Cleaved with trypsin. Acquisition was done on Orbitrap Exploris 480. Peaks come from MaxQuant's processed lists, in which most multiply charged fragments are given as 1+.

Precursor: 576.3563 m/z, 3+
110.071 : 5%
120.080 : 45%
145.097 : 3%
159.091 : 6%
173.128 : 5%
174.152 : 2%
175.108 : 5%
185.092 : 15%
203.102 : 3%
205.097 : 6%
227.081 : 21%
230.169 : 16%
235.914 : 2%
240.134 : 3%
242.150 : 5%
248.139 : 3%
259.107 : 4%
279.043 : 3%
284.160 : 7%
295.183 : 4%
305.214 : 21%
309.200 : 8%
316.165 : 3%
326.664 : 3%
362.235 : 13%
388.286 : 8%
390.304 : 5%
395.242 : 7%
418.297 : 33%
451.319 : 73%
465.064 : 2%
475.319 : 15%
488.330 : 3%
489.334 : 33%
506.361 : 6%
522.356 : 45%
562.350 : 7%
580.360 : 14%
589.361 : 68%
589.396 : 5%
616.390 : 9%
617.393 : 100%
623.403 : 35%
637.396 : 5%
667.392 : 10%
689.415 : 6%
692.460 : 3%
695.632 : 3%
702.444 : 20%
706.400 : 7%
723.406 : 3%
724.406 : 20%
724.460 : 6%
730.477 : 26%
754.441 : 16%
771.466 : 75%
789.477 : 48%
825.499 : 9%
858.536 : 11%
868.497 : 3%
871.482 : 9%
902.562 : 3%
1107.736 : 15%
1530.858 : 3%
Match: [TMTpro]-GLNISITTTAK[TMTpro]
Match confidence: 0.99
Close rivals: none close
Modified residues: a TMTpro tag on the N-terminus and a TMTpro tag on K11 | Elemental formula: C64[13C]14H137N15[15N]4O23 | Calculated monoisotopic mass: 1726.0486 Da | Matched intensity: 46% | Bonds covered: 9 of 10
Peak annotations: b5-H2O (771.466); y1 (451.319); b3 (589.361); b5 (789.477); y2 (522.356); y3 (623.403); intact tag (305.214); b4 (702.444); b2 (475.319); internal-TT-H2O (185.092); b1 (362.235); y5 (825.499); internal-TT-CO (175.108); internal-TT (203.102); b6 (902.562)